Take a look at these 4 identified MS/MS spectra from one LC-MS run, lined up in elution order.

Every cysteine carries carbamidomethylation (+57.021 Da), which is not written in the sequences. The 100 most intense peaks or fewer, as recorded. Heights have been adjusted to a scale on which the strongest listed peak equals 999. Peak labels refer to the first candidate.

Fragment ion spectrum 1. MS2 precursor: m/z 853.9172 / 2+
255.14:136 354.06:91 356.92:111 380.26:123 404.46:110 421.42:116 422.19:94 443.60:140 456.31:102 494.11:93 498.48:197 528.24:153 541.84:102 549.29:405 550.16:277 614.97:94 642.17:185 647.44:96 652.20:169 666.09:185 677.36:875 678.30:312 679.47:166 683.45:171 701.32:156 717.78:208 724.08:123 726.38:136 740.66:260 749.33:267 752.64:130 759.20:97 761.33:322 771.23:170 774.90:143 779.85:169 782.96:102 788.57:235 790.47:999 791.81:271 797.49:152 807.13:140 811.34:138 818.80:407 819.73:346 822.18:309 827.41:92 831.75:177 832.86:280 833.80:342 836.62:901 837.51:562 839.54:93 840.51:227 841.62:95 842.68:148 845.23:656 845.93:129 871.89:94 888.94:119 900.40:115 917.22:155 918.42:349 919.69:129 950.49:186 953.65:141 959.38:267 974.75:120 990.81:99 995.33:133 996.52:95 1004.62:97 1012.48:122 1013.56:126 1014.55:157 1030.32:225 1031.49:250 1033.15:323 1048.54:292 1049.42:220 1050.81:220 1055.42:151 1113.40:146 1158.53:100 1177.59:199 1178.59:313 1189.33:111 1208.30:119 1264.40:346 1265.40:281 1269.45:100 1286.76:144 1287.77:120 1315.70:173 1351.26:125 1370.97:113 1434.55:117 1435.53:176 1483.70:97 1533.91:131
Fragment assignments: y4 (549.29) | y5 (677.36) | y6 (790.47) | y8 (1048.54) | y9 (1177.59) | y13(2+) (761.33) | y14(2+) (818.80) | b11 (1158.53) | y8-NH3 (1031.49) | b3-H2O (255.14) | b9-NH3 (900.40) | b10-H2O (1012.48) | parent-H2O(2+) (845.23) | y5 M+1 (678.30) | y8 M+1 (1049.42)
Top hit: ANSGLSEEEIQQM[Oxidation]VR
Confidence: 99%
Other contenders: -
Formula: C68H115N21O28S | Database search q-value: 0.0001 | Residues whose order the peaks leave open: S3-S6, Q12-R15

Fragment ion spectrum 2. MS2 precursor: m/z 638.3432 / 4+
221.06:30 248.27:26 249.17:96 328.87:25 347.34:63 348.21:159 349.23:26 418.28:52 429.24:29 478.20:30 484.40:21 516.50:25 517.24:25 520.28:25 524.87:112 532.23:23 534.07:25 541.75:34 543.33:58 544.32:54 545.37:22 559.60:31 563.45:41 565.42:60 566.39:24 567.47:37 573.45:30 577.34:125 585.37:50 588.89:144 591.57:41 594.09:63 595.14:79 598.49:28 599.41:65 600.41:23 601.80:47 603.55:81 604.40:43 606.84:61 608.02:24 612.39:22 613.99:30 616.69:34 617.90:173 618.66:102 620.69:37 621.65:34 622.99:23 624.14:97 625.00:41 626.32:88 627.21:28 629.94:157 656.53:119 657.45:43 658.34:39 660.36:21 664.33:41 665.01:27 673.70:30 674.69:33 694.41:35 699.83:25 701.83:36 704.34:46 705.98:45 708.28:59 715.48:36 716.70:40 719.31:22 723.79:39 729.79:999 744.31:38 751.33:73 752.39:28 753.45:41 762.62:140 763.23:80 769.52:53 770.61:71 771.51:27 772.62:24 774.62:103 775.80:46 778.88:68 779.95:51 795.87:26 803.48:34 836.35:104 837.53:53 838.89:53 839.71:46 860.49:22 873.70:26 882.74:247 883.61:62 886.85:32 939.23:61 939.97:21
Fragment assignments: y4 (418.28) | y6 (694.41) | y7 (751.33) | y14(2+) (774.62) | y16(2+) (882.74) | y16(3+) (588.89) | y17(3+) (626.32) | y20(3+) (729.79) | y21(3+) (762.62) | b2-NH3 (249.17) | b6-H2O (656.53) | y7 M+1 (752.39)
Top hit: QHVPVLISEDM[Oxidation]VGHKLGEFAATR
Confidence: 98%
Other contenders: -
Formula: C112H180N32O34S | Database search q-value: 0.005 | Residues whose order the peaks leave open: Q1-H2, P4-L6, S8-E9, D10-L16, E18-F19, A20-R23

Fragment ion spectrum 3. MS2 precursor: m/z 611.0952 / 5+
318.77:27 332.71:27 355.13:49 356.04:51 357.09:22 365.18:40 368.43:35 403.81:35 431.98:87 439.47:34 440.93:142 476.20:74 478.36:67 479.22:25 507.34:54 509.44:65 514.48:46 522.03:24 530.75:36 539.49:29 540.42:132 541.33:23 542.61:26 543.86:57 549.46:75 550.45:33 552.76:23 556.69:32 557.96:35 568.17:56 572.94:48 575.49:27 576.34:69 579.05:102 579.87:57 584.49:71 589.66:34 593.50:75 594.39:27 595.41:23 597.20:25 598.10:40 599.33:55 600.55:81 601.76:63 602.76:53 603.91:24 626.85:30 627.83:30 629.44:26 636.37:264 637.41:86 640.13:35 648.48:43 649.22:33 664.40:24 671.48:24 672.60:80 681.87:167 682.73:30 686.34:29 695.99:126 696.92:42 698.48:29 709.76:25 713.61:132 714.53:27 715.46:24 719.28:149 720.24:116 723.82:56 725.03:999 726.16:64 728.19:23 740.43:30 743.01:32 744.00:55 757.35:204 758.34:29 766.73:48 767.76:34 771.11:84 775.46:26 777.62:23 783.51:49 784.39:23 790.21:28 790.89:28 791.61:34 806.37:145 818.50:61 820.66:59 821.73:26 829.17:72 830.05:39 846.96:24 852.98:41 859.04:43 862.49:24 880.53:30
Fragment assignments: y5 (549.46) | y6 (636.37) | y7 (783.51) | y8 (880.53) | y8(2+) (440.93) | b19(3+) (725.03) | b20(3+) (757.35) | b18(3+) or y18-H2O(3+) (681.87) | y5 M+1 (550.45) | y6 M+1 (637.41) | y7 M+1 (784.39)
Top hit: GVHPDNEEIVDERHADDNEPFSALAFK
Confidence: 90%
Other contenders: -
Formula: C132H195N37O47 | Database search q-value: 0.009 | Residues whose order the peaks leave open: G1-E19, A23-K27

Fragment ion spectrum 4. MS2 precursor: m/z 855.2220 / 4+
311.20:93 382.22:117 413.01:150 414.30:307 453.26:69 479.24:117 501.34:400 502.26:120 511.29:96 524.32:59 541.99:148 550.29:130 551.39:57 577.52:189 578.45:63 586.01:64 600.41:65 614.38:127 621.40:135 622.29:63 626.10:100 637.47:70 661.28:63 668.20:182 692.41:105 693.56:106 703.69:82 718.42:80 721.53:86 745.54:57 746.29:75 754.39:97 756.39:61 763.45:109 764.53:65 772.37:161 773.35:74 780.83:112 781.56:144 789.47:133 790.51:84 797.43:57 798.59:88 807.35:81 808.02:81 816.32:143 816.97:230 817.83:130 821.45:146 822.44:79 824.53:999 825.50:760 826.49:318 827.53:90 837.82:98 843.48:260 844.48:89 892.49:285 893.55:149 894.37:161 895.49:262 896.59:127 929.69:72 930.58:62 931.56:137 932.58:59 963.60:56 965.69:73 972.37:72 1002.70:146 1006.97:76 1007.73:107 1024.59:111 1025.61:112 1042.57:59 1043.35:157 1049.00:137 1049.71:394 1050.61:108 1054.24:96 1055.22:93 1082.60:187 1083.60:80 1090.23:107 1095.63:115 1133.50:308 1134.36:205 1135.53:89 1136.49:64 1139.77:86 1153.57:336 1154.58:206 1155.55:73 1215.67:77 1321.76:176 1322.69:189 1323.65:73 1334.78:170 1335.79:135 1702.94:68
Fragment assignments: y4 (414.30) | y5 (501.34) | y6 (614.38) | y8 (824.53) | y8(2+) (413.01) | y9 (895.49) | y10 (1024.59) | y11 (1095.63) | y14 (1334.78) | y20(2+) (894.37) | y21(2+) (929.69) | y24(2+) (1049.00) | y26(2+) (1133.50) | b7 (600.41) | b9 (772.37) | b10 (843.48) | b13 (1082.60) | b14 (1153.57) | b16 (1321.76) | b20(2+) (816.32) | b21 (1702.94) | b25(2+) (1006.97) | b26(2+) (1042.57) | b6-H2O (511.29) | b9-H2O (754.39) | y5 M+1 (502.26) | b9 M+1 (773.35) | b10 M+1 (844.48) | y9 M+1 (896.59) | b13 M+1 (1083.60) | b14 M+1 (1154.58) | y14 M+1 (1335.79)
Top hit: LTEGGAATAAPAAAPAPAAAAPAAAAPAAAEAPILSPAAR
Confidence: 90%
Other contenders: -
Formula: C150H245N43O48 | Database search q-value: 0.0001 | Residues whose order the peaks leave open: L1-A7, T8-A9, P11-A13, P15-A16, P17-A19, P22-A25, P27-A29, P33-I34, P37-R40

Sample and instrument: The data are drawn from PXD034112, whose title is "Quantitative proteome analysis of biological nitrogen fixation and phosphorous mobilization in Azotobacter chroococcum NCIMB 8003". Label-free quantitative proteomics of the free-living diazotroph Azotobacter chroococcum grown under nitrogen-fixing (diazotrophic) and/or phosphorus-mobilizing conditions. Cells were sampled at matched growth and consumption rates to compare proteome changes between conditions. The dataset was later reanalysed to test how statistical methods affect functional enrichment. Enzyme used for proteolysis: trypsin. Instrument = Orbitrap Fusion; fragmentation = CID. Low-resolution MS/MS; allow 0.5 m/z on fragment masses.